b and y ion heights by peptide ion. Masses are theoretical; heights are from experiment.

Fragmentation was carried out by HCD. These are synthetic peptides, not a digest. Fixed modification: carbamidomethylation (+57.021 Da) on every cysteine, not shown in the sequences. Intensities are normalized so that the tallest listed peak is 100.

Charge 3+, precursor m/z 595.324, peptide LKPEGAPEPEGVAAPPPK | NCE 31
438.271	100 [y4]
481.769	47 [y10^2]
736.435	41 [y8]
822.436	41 [b8]
580.345	40 [y6]
341.218	25 [y3]
596.340	23 [b6]
962.531	17 [y10]
509.308	16 [y5]
242.186	12 [b2]
244.166	12 [y2]
1105.552	11 [b11]
865.478	10 [y9]
553.280	8 [b11^2]
347.200	7 [b7^2]
679.414	7 [y7]
771.894	4 [y16^2]
1188.626	4 [y12]
147.113	3 [y1]
219.639	3 [y4^2]
411.721	3 [b8^2]
460.248	3 [b9^2]
1048.531	3 [b10]
171.113	2 [y3^2]
602.814	2 [b12^2]
524.769	1 [b10^2]
594.817	1 [y12^2]
638.333	1 [b13^2]
693.393	1 [b7]

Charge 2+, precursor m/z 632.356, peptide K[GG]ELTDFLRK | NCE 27
892.525	100 [y7]
779.441	52 [y6]
372.188	39 [b2]
563.366	34 [y4]
485.272	31 [b3]
1021.568	28 [y8]
678.393	26 [y5]
559.304	20 [b8^2]
701.346	20 [b5]
303.214	10 [y2]
586.320	10 [b4]
147.113	9 [y1]
961.499	8 [b7]
511.287	7 [y8^2]
1117.600	7 [b8]
416.298	5 [y3]
848.415	3 [b6]

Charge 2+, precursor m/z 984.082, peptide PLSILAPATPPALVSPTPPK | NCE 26
1372.783	100 [y14]
595.381	34 [b6]
1103.646	29 [y11]
1443.821	25 [y15]
1556.905	22 [y16]
411.260	15 [b4]
524.344	13 [b5]
298.176	12 [b3]
211.144	7 [b2]
341.218	7 [y3]
626.351	7 [y6]
864.519	7 [b9]
1204.694	3 [y12]
552.327	2 [y11^2]

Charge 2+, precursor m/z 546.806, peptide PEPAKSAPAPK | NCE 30
433.758	100 [y9^2]
866.509	53 [y9]
227.103	33 [b2]
244.166	13 [y2]
570.325	7 [y6]
849.446	6 [b9]
412.255	5 [y4]
498.280	5 [y10^2]
698.420	5 [y7]
769.457	4 [y8]
385.232	2 [y8^2]
395.193	2 [b4]
483.293	2 [y5]
995.552	2 [y10]
349.713	1 [y7^2]
681.357	1 [b7]

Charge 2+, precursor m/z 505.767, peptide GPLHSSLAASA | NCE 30
177.087	100 [y2]
834.447	64 [b9]
763.410	52 [b8]
692.373	18 [b7]
382.208	13 [b8^2]
461.243	12 [b10^2]
248.124	10 [y3]
417.727	8 [b9^2]
405.224	7 [b4]
155.081	5 [b2]
921.479	5 [b10]
492.257	4 [b5]
579.289	4 [b6]
606.309	2 [y7]
268.166	1 [b3]
346.690	1 [b7^2]

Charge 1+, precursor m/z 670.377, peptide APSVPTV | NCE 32
316.187	100 [y3]
256.129	31 [b3]
355.198	21 [b4]
219.134	13 [y2]
169.097	11 [b2]
415.255	5 [y4]
553.298	2 [b6]
599.340	2 [y6]
452.250	1 [b5]

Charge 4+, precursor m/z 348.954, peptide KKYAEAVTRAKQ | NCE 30
603.357	100 [y5]
147.076	77 [y1]
129.102	69 [b2^2]
387.235	62 [y7^2]
351.716	58 [y6^2]
302.182	32 [y5^2]
702.426	23 [y6]
487.275	17 [y9^2]
502.310	13 [y4]
559.819	11 [b10^2]
773.463	11 [y7]
346.208	10 [y3]
451.756	10 [y8^2]
275.171	9 [y2]
422.238	7 [y11^3]
257.197	6 [b2]
491.298	5 [b4]
973.543	4 [y9]
246.152	3 [b4^2]

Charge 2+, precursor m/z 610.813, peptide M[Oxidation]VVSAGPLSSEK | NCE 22
875.447	100 [y9]
974.515	100 [y10]
346.180	73 [b3]
247.111	71 [b2]
717.378	45 [y7]
788.415	21 [y8]
433.212	11 [b4]
450.219	11 [y4]
660.356	8 [y6]
771.407	8 [b8]
147.113	6 [y1]
504.249	6 [b5]
363.187	5 [y3]
487.761	5 [y10^2]
561.270	5 [b6]
858.439	3 [b9]
1073.584	3 [y11]